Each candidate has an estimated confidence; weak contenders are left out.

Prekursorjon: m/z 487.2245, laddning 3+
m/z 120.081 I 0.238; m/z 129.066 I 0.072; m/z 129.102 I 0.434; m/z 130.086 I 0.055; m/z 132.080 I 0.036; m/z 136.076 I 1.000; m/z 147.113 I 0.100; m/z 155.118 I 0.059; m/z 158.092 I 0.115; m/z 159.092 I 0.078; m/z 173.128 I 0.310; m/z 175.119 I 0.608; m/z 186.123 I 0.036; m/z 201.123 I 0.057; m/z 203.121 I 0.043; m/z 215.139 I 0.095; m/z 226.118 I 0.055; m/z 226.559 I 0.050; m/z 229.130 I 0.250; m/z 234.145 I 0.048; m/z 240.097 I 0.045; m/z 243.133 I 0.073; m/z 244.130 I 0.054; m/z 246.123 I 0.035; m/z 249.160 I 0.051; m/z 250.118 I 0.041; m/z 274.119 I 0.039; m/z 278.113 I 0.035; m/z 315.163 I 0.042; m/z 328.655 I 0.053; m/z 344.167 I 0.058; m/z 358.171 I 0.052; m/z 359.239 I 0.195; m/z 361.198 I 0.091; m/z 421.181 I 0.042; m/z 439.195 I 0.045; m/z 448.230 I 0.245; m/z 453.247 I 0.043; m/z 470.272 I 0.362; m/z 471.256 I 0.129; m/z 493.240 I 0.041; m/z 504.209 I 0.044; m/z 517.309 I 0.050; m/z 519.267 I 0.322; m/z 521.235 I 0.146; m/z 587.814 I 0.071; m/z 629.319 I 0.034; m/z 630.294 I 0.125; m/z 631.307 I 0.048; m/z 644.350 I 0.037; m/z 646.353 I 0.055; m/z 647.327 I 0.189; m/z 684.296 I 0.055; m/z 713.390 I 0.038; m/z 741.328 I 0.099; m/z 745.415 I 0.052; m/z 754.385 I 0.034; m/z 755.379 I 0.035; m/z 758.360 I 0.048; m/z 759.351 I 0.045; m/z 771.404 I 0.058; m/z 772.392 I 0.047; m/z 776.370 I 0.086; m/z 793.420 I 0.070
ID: DKNYYEQASWR (98%)
Matched intensity: 49%; Backbone bonds with an ion: 9 of 10; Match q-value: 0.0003; Species: Fervidobacterium pennivorans; Order taken from the database: D1-K2
Annotated peaks: Y immonium = 136.076, y1-NH3 = 158.092, W immonium = 159.092, y1 = 175.119, b2-H2O = 226.118, b2 = 244.130, int SW-CO = 246.123, int NY-CO = 250.118, int SW = 274.119, int NY = 278.113, y5-H2O^2 = 315.163, b3 = 358.171, y2 = 361.198, y3 = 448.230, a4 = 493.240, b4-NH3 = 504.209, y4 = 519.267, b4 = 521.235, y5-H2O = 629.319, y5-NH3 = 630.294, y5 = 647.327, b5 = 684.296, y6-H2O = 758.360, y6 = 776.370

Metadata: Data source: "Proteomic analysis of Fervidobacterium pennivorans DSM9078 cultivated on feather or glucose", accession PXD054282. The sample under study is from Fervidobacterium pennivorans DSM 9078. Cleaved with trypsin. The mass spectrometer was Orbitrap Exploris 480.